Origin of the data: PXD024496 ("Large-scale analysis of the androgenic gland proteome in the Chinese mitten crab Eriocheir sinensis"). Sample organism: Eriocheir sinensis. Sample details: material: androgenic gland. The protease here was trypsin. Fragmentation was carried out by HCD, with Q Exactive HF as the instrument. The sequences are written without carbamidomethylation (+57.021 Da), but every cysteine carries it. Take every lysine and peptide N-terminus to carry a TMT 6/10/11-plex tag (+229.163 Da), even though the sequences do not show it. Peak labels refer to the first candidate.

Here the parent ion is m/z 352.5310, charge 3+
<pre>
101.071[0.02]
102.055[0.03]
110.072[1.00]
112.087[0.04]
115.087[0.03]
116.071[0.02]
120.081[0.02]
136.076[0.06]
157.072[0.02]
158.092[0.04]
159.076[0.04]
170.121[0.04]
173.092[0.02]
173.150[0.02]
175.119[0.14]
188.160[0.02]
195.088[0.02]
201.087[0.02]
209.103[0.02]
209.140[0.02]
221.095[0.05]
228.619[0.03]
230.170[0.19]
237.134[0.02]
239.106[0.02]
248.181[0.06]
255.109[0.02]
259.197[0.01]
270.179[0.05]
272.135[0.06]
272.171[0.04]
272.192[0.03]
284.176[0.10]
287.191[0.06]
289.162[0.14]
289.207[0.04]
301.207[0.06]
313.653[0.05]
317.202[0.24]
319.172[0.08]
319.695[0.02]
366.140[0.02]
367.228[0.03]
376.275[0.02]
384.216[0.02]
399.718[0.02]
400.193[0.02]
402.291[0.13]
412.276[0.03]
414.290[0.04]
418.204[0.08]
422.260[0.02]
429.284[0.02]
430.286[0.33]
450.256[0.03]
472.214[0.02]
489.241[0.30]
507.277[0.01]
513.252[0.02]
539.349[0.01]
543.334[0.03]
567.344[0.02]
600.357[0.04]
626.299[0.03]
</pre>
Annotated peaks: 175.12: y1; 289.16: y2; 418.20: y3; 489.24: y4; 626.30: y5; 313.65: y5^2+; 317.20: b1; 430.29: b2; 567.34: b3; 284.18: b3^2+; 319.70: b4^2+; 384.22: b5^2+; 158.09: y1-NH3; 272.14: y2-NH3; 400.19: y3-H2O; 472.21: y4-NH3; 412.28: b2-H2O; 289.21: a1; 402.29: a2; 539.35: a3; 173.09: int AE-CO; 201.09: int AE; 209.10: int HA; 102.06: imm(E); 110.07: imm(H); 112.09: imm(R-NH3); 230.17: intact tag
Best candidate: SLHAENR
Assignment confidence: 99%
PTMs: only the fixed ones; Calculated mass: 1054.5722 Da; Mass error: -1.0 ppm; Share of listed intensity explained: 73%; Protein match: Xaa-Pro dipeptidase (XPD, A0A6G9W693); Neutral mass: 1054.571 Da; Cleavage: one end was not made by the enzyme; Order not fixed by the main ion series: none